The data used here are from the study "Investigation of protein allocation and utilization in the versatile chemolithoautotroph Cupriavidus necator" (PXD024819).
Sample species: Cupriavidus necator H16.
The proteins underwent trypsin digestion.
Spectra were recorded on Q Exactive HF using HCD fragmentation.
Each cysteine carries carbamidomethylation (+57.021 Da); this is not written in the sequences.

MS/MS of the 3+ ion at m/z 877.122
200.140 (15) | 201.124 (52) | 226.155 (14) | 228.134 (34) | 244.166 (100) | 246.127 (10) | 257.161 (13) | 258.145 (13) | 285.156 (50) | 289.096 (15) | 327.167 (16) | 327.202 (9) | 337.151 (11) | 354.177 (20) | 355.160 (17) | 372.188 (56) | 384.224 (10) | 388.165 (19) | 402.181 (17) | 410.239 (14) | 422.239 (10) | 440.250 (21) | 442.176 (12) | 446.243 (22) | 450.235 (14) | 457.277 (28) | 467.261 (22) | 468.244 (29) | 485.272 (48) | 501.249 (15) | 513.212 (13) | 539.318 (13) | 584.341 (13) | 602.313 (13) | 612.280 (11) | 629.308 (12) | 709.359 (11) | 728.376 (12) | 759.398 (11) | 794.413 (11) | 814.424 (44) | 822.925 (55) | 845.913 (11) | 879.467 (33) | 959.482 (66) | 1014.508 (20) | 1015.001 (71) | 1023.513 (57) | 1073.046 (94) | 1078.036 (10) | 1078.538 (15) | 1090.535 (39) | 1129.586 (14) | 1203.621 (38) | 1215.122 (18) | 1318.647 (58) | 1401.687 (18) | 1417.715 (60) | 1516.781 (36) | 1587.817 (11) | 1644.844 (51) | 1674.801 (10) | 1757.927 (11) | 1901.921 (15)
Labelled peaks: 200.140: NI-CO internal, 201.124: b2, 226.155: y2-H2O, 228.134: NI internal, 244.166: y2, 258.145: b3, 285.156: IGN internal, 289.096: QC internal, 327.202: NIV internal, 354.177: b4-H2O, 355.160: b4-NH3, 372.188: b4, 384.224: GNIV internal, 388.165: VQC internal, 402.181: QCI internal, 446.243: y4, 457.277: a5, 467.261: b5-H2O, 468.244: b5-NH3, 485.272: b5, 501.249: IVQC internal, 584.341: b6, 602.313: y10++, 709.359: y12++, 794.413: y14++, 814.424: y7, 822.925: y15++, 879.467: y16++, 959.482: y17++, 1014.508: y18-H2O++, 1015.001: y18-NH3++, 1023.513: y18++, 1073.046: y19++, 1090.535: y9, 1129.586: y20++, 1203.621: y10, 1215.122: y22++, 1318.647: y11, 1417.715: y12, 1516.781: y13, 1587.817: y14, 1644.844: y15, 1757.927: y16
Sequence: SIGNIVQCIGAVVDIEFPRDAMPK (confidence 99%)
Mods: only the fixed ones; Chemical formula: C115H189N31O35S2; Theoretical neutral mass: 2628.3404 Da; Intensity explained: 84%; Precursor neutral mass: 2628.344 Da